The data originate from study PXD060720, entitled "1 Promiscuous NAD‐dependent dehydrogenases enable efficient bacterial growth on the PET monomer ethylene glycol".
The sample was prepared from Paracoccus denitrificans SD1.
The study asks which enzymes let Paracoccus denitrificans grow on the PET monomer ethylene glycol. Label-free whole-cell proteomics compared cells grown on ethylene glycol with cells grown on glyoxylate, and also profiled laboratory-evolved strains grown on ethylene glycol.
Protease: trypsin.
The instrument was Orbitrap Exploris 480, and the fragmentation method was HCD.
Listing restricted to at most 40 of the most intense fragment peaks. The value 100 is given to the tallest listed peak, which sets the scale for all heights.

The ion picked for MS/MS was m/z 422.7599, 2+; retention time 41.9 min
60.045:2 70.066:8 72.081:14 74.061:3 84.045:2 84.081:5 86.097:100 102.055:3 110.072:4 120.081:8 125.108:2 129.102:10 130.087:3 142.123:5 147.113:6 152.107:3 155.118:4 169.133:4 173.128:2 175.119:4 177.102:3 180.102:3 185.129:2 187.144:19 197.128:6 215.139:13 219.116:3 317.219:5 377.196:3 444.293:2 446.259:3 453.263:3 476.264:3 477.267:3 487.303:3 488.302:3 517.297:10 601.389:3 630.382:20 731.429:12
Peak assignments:
* 86.097 = immonium L/I
* 630.382 = y6
* 187.144 = a2
* 215.139 = b2
* 731.429 = y7
* 517.297 = y5
* 129.102 = y1-H2O
* 197.128 = b2-H2O
* 147.113 = y1
* 317.219 = y3
* 84.081 = immonium K-NH3
* 130.087 = y1-NH3
* 446.259 = y4
* 74.061 = immonium T
* 102.055 = immonium E
* 185.129 = internal LA
* 84.045 = immonium E-H2O
Best hit: LTLAEGLK
Conf.: confident, 99%
PTMs: none
Monoisotopic mass: 843.5066 Da
Precursor error: -1.6 ppm
Matched intensity: 71%
Bonds covered: 6 of 7
Species: Paracoccus denitrificans
Measured neutral mass: 843.505 Da